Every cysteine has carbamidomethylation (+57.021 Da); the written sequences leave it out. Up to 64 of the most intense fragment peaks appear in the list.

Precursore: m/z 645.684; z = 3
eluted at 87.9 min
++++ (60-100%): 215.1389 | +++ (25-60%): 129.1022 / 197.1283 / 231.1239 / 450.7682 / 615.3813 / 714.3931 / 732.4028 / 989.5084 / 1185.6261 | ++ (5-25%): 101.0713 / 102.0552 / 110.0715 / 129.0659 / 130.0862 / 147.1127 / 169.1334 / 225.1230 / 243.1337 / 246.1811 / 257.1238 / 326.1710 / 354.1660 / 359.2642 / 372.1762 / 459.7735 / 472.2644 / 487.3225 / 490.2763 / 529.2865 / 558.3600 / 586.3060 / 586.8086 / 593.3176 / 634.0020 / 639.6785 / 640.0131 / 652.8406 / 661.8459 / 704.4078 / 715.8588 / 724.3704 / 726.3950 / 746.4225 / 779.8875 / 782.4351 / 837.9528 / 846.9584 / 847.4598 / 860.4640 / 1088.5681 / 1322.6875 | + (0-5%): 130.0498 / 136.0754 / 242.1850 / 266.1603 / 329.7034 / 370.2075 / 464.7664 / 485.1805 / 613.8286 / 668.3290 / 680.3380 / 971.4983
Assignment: EIELKHPVENMGAQLVK
Estimated confidence: 99%
Other contenders: none in contention
Modified residues: none
Calculated monoisotopic mass: 1934.0295 Da
Cleavages seen: 14 of 16
Protein: Chaperonin GroEL (groEL, B9L698)
Residues: 59-75
Neutral mass: 1934.030 Da
Peak labels: 101.0713 [immonium Q], 102.0552 [a1], 110.0715 [immonium H], 129.0659 [int. GA], 129.1022 [y1-H2O], 130.0862 [y1-NH3], 147.1127 [y1], 169.1334 [int. PV-CO], 197.1283 [int. PV], 215.1389 [a2], 225.1230 [b2-H2O], 242.1850 [int. LK], 243.1337 [b2], 246.1811 [y2], 257.1238 [int. GAQ], 266.1603 [int. KH], 326.1710 [int. PVE], 354.1660 [b3-H2O], 359.2642 [y3], 370.2075 [int. GAQL], 372.1762 [b3], 464.7664 [b8-H2O 2+], 487.3225 [y4], 529.2865 [b9-H2O 2+], 558.3600 [y5], 586.3060 [b10-H2O 2+], 586.8086 [b10-H2O 2+ iso1], 593.3176 [y11 2+], 615.3813 [y6], 639.6785 [prec-H2O 3+], 640.0131 [prec-NH3 3+], 652.8406 [y12-H2O 2+], 661.8459 [y12 2+], 680.3380 [b12-H2O 2+], 715.8588 [b13-H2O 2+], 732.4028 [b6-H2O], 746.4225 [y7], 779.8875 [b14-H2O 2+], 782.4351 [y14 2+], 837.9528 [y15-H2O 2+], 846.9584 [y15 2+], 847.4598 [b7], 860.4640 [y8], 971.4983 [y9-H2O], 989.5084 [y9], 1088.5681 [y10], 1185.6261 [y11], 1322.6875 [y12]

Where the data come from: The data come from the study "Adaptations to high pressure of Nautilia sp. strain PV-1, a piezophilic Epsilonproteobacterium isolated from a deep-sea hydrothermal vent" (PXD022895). Sample origin: Nautilia sp. PV-1. Experimental condition: strain: PV-1; material: cells; genome: NZ_CP026530. The digest was prepared with trypsin. MS used: Q Exactive HF.